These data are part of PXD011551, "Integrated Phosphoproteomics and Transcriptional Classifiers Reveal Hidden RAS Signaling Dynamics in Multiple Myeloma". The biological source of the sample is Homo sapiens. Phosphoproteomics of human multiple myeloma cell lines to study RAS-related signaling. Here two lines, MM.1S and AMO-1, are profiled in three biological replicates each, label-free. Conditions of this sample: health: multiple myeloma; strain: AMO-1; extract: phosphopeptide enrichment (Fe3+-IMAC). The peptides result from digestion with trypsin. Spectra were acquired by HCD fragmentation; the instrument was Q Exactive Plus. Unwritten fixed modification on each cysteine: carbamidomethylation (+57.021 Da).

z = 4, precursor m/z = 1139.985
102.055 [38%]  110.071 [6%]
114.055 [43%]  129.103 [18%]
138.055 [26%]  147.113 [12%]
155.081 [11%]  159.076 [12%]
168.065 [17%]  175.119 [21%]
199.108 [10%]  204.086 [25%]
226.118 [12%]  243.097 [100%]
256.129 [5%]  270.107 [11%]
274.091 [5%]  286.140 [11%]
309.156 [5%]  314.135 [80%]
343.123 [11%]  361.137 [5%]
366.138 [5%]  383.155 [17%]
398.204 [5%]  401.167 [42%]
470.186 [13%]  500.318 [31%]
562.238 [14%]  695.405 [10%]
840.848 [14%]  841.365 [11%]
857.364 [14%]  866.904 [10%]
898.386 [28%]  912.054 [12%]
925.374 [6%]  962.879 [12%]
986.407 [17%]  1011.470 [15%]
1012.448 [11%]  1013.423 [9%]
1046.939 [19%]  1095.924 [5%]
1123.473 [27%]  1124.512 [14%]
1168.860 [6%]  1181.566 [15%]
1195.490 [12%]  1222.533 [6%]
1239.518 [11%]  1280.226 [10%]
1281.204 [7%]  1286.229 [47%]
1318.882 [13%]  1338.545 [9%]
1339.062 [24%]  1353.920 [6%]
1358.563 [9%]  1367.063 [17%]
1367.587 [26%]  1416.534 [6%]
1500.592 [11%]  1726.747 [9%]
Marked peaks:
243.097  b2
314.135  b3
114.055  b1
401.167  b4
102.055  imm E
1123.473  y8
175.119  y1
1046.939  y17-H3PO4++
986.407  y7
383.155  b4-H2O
1367.063  y23-H3PO4++
840.848  y13++
857.364  y6
562.238  y8++
1318.882  y33+++
470.186  b5-H2O
962.879  y15++
226.118  int. PGA
159.076  int. AS
270.107  int. DPG
155.081  int. PG
1239.518  y20-H3PO4++
1500.592  b14
286.140  a3
199.108  int. PT
1726.747  b16
110.071  imm H
925.374  y22+++
1222.533  y9
256.129  int. GPT
1095.924  y17++
361.137  int. ASSD
398.204  int. PTAQ
Peptide candidates:
- [Acetyl]-AEASSDPGAEEREELLGPTAQWS[Phospho]VEDEEEAVHEQCQHER (90%)
Molecular formula: C184H279N54O78PS
Monoisotopic mass: 4555.8984 Da
Share of listed intensity explained: 58%
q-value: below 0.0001
Species: Homo sapiens
Neutral mass: 4555.911 Da
Residues the ladder does not order: S5-D6, P7-E14, P18-W22, S23-V24, E25-D26, E27-A30, Q34-E38